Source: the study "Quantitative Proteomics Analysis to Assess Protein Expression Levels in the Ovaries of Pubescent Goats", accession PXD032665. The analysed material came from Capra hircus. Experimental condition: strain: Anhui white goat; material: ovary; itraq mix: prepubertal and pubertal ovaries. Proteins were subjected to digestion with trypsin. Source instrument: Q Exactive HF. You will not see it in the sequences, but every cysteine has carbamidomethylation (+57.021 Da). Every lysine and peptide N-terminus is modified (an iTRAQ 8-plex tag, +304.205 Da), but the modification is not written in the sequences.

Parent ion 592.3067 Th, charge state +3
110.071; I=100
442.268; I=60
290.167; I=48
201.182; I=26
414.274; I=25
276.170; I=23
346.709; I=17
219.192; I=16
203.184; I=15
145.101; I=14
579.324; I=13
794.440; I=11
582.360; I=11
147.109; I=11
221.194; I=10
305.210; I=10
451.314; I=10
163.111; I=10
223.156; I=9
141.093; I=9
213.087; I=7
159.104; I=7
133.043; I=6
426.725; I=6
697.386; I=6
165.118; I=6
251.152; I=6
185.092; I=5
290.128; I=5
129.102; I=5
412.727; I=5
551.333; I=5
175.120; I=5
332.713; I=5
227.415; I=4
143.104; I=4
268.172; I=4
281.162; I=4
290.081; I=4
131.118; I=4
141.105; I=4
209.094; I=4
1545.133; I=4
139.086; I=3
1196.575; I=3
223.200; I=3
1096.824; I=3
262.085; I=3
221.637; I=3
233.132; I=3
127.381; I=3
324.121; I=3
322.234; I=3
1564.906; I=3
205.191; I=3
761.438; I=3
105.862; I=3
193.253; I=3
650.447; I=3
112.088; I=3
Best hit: HHLCEPDMK
Posterior probability: 99%
Modifications: only the fixed ones
Formula: C62[13C]14H123N21[15N]2O21S2
Monoisotopic mass: 1773.9116 Da
Mass error: -7.5 ppm
Share of listed intensity explained: 58%
Bonds covered: 8 of 8
Peak assignments:
110.071 imm(H)
442.268 b1
290.167 b2++
414.274 a1
346.709 b3++
579.324 b2
794.440 y4
582.360 y2
305.210 cleaved tag
451.314 y1
213.087 internal-PD
133.043 imm(C(cam))
426.725 b4++
697.386 y3
185.092 internal-PD-CO
551.333 a2
281.162 b2-H2O++
290.081 internal-CE
1196.575 y7
262.085 internal-CE-CO
221.637 b1++